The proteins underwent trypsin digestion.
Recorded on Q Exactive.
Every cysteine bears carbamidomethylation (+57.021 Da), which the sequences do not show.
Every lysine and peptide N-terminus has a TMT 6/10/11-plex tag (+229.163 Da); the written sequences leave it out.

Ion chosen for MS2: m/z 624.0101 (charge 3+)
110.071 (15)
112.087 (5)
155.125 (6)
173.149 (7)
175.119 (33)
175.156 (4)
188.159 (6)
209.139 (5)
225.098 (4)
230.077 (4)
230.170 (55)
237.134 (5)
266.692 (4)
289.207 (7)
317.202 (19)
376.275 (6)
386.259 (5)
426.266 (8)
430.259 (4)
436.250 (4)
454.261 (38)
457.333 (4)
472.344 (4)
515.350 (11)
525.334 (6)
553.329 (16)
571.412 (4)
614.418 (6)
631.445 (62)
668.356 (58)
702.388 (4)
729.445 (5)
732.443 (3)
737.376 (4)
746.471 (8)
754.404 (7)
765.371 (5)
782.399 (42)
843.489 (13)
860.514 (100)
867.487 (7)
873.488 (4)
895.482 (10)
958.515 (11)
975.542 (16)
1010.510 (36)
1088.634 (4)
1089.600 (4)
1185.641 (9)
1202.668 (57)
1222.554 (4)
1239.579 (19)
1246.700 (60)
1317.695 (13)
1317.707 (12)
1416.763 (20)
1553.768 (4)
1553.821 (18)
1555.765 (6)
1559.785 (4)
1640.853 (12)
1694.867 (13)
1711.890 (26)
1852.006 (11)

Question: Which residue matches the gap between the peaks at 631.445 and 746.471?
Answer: The gap comes to 115.026. The residue that fits is aspartate (D), residue mass 115.027.

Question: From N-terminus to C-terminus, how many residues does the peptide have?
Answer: Residues: 12.

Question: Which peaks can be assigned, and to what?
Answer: 175.119 is y1, 266.692 is y2^2+, 631.445 is y3, 746.471 is y4, 860.514 is y5, 975.542 is y6, 1088.634 is y7, 1202.668 is y8, 1317.695 is y9, 1416.763 is y10, 1553.821 is y11, 317.202 is b1, 454.261 is b2, 553.329 is b3, 668.356 is b4, 782.399 is b5, 895.482 is b6, 1010.510 is b7, 1239.579 is b9, 515.350 is y2-NH3, 614.418 is y3-NH3, 729.445 is y4-NH3, 843.489 is y5-NH3, 958.515 is y6-NH3, 1185.641 is y8-NH3, 436.250 is b2-H2O, 765.371 is b5-NH3, 1222.554 is b9-NH3, 289.207 is a1, 426.266 is a2, 525.334 is a3, 754.404 is a5, 867.487 is a6, 209.139 is int HV-CO, 230.077 is int DN, 237.134 is int HV, 457.333 is int VK, 110.071 is imm. H, 112.087 is imm. R-NH3, 230.170 is cleaved tag

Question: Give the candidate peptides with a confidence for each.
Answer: SHVDNIDNDVKR
Certainty: 0.99

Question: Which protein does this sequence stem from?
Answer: Lipoprotein (E1948_05250, A0AAE8TK88), residues 110 to 121 (not unique: other genes encoding it, 6).

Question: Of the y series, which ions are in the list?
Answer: y1, y2, y3, y4, y5, y6, y7, y8, y9, y10 and y11.

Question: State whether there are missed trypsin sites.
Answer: Uncut after K11; total 1.

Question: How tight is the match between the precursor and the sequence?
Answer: The m/z calculates to 624.0109, so the error is -1.4 ppm.